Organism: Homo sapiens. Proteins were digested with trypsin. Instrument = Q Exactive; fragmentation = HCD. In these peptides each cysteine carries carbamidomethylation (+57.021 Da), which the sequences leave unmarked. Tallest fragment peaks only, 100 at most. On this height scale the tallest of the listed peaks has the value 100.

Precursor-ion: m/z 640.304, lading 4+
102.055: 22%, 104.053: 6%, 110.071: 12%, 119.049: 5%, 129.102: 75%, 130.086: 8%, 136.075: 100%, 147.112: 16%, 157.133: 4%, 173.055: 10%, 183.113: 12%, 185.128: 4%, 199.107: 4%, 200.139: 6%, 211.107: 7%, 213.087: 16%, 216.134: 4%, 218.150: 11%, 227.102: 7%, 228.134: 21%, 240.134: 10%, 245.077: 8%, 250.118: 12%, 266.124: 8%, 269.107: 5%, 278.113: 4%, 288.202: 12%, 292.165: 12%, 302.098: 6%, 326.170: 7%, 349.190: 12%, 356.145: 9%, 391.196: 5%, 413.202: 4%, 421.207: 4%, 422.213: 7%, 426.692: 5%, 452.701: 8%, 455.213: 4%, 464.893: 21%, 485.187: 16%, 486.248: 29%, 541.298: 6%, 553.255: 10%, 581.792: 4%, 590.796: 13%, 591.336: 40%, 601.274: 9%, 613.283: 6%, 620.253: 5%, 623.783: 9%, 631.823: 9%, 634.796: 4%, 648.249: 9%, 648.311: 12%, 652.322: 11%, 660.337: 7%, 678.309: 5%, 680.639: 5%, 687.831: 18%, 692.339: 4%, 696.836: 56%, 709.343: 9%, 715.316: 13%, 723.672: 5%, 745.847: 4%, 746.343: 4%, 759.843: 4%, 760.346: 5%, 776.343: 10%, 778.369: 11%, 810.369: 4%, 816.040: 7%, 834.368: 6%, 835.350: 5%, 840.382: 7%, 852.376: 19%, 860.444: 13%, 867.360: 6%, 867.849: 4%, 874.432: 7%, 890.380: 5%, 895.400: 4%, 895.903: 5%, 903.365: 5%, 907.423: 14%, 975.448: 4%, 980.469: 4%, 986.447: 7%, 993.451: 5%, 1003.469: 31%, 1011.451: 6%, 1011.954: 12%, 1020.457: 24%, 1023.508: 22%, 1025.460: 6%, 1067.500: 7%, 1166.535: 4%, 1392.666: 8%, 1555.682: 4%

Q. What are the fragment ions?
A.
147.112,y(1)
218.150,y(2)
349.190,y(3)
486.248,y(4)
601.274,y(5)
715.316,y(6)
852.376,y(7)
426.692,y(7) 2+
980.469,y(8)
1067.500,y(9)
590.796,y(10) 2+
648.311,y(11) 2+
1392.666,y(12)
696.836,y(12) 2+
464.893,y(12) 3+
778.369,y(13) 2+
1020.457,y(17) 2+
680.639,y(17) 3+
228.134,b(2)
391.196,b(3)
874.432,b(7)
1003.469,b(8)
1166.535,b(9)
129.102,y(1)-H2O
130.086,y(1)-NH3
835.350,y(7)-NH3
581.792,y(10)-H2O 2+
687.831,y(12)-H2O 2+
834.368,y(14)-NH3 2+
1011.451,y(17)-H2O 2+
211.107,b(2)-NH3
986.447,b(8)-NH3
623.783,b(10)-NH3 2+
200.139,a(2)
199.107,int. PE-CO
213.087,int. PD
216.134,int. SK
227.102,int. PE
250.118,int. NY-CO
269.107,int. HM
278.113,int. NY
292.165,int. YK
326.170,int. PDL
356.145,int. PEE
413.202,int. PDLS
485.187,int. PEEE
541.298,int. PDLSK
648.249,int. PEEEY
102.055,E immonium
104.053,M immonium
110.071,H immonium
136.075,Y immonium
1011.954,y(17)-H2O 2+ M+1

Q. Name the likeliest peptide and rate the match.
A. LNYKPEEEYPDLSKHNN[+0.9840]HMAK
How sure: 95%

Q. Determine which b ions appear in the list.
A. b2, b3, b7, b8 and b9.

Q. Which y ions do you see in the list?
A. y1, y2, y3, y4, y5, y6, y7, y8, y9, y10, y11, y12, y13 and y17.

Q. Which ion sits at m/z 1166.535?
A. The ion at m/z 1166.535 is b(9), corresponding to the first 9 residues (LNYKPEEEY), charge 1+.

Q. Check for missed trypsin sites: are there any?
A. Yes: after K14 (1 in all).